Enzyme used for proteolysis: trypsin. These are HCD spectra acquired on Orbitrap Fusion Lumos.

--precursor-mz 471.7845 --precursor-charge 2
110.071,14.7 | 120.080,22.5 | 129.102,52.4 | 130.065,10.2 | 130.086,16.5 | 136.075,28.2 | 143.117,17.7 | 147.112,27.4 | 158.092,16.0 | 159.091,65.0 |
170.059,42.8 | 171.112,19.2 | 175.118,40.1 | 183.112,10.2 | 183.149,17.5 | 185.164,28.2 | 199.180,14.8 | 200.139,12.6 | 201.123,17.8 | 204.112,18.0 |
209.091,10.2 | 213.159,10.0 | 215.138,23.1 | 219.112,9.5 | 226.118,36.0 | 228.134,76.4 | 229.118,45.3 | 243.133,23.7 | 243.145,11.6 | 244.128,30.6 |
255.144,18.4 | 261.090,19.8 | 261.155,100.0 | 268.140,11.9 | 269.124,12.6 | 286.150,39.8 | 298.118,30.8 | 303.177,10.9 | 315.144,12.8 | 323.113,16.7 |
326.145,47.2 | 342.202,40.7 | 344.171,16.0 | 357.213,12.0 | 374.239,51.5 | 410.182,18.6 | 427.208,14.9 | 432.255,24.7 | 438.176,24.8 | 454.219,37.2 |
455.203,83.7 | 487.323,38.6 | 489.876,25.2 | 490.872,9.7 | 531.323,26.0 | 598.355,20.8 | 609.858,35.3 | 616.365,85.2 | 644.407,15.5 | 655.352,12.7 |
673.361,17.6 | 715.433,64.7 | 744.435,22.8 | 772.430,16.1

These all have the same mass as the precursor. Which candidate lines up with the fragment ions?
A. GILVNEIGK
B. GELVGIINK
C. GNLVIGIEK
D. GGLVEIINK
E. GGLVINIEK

Option D. Tally of matched b and y ions: 2 for A, 4 for B, 1 for C, 7 for D and 4 for E.

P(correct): 99%
Fragment annotation: 147.11 -> y1; 261.16 -> y2; 374.24 -> y3; 487.32 -> y4; 616.37 -> y5; 715.43 -> y6; 228.13 -> b3; 129.10 -> y1-H2O; 130.09 -> y1-NH3; 243.15 -> y2-H2O; 244.13 -> y2-NH3; 357.21 -> y3-NH3; 598.36 -> y5-H2O; 200.14 -> a3; 342.20 -> int LVE